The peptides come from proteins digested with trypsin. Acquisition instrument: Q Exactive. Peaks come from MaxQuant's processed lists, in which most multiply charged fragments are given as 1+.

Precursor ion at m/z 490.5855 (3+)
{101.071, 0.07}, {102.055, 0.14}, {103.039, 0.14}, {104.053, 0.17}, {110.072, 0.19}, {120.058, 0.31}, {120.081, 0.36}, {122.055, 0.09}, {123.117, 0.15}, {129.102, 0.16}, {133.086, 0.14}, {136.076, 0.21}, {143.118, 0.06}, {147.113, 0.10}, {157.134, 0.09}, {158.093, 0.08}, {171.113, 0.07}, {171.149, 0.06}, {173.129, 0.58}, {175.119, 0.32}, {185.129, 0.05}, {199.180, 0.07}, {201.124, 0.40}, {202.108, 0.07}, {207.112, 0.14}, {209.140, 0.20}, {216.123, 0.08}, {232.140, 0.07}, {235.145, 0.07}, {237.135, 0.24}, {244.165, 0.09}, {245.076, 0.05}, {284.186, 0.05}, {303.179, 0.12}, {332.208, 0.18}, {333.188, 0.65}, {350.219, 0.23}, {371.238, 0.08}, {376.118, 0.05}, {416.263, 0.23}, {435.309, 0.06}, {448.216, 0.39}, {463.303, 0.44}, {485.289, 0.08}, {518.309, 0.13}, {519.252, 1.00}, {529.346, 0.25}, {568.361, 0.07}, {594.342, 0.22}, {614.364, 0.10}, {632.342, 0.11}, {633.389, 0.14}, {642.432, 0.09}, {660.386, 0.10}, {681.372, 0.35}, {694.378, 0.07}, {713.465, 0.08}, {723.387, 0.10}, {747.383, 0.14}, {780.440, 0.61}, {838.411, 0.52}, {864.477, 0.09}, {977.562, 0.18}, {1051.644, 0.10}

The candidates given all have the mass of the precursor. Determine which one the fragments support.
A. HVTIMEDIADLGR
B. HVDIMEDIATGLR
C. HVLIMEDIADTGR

C fits best. Looking at matched b and y ions, we get 3 for A, 2 for B and 12 for C.

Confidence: 99%
Matched peaks: imm. E at 102.055, imm. M at 104.053, imm. H at 110.072, internal IA-CO at 157.134, y1-NH3 at 158.093, y1 at 175.119, internal IA at 185.129, a2 at 209.140, y2 at 232.140, b2 at 237.135, internal ED at 245.076, b3-H2O at 332.208, y3 at 333.188, b3 at 350.219, internal MED at 376.118, a4 at 435.309, y4 at 448.216, b4 at 463.303, y5 at 519.252, b5 at 594.342, y6 at 632.342, b6 at 723.387, b7 at 838.411